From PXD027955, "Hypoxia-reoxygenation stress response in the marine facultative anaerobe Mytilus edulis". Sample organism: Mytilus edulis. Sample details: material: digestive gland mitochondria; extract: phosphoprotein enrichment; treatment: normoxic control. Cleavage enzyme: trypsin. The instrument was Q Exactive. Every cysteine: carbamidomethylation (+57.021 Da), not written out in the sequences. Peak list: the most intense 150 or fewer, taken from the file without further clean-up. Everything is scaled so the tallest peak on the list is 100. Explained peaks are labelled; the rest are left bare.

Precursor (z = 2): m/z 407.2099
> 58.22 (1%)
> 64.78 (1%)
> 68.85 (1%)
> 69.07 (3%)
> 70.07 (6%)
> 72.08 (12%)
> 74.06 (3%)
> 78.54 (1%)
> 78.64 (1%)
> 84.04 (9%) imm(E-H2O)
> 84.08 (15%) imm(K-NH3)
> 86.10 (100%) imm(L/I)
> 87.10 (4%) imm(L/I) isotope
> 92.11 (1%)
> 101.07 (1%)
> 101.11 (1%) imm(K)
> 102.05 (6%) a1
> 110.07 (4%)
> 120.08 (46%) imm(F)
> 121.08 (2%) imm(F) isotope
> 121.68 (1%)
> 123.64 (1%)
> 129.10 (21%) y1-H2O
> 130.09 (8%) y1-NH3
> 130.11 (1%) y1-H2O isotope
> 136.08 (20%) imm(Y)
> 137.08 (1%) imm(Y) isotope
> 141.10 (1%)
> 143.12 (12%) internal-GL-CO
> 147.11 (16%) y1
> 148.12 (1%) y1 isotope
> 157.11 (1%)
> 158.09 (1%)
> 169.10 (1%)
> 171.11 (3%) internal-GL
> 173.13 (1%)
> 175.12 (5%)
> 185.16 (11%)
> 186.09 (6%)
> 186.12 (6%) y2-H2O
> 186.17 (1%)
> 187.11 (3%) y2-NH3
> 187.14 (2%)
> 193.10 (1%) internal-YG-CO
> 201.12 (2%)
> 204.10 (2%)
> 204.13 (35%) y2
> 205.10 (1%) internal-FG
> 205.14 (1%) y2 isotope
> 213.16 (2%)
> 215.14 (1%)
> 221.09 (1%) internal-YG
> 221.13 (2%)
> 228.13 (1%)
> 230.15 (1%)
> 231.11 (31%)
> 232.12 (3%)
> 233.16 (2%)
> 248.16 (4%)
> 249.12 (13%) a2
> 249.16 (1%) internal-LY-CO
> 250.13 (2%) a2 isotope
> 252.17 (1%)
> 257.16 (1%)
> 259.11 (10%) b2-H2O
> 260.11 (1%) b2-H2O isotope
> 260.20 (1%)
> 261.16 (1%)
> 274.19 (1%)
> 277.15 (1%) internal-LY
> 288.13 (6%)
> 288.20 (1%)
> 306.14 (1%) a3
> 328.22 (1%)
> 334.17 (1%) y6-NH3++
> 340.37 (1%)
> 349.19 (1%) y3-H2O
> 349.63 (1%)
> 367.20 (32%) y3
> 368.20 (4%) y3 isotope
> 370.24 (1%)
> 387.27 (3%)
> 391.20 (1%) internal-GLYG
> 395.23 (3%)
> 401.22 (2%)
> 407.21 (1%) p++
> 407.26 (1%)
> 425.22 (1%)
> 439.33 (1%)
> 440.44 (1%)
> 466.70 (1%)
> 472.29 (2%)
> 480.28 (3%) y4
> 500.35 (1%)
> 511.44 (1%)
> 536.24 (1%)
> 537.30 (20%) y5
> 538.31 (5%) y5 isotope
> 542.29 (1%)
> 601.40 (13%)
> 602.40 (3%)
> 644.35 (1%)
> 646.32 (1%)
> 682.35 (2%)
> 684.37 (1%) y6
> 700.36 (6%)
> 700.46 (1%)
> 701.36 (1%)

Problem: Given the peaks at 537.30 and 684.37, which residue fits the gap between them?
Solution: Gap 147.07: phenylalanine (F), residue mass 147.07.

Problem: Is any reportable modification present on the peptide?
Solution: No, none to report.

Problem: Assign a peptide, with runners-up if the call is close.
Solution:
1. EFGLYGK (confidence 99%)

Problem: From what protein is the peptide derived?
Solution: HPGDS (MEDL_51915, A0A8S3UA15), residues 74 to 80 (not unique: other genes encoding it, 1).

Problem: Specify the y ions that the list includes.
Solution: y1, y2, y3, y4, y5 and y6.

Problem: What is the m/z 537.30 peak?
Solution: The ion at m/z 537.30 is y5, corresponding to the last 5 residues (GLYGK), charge 1+.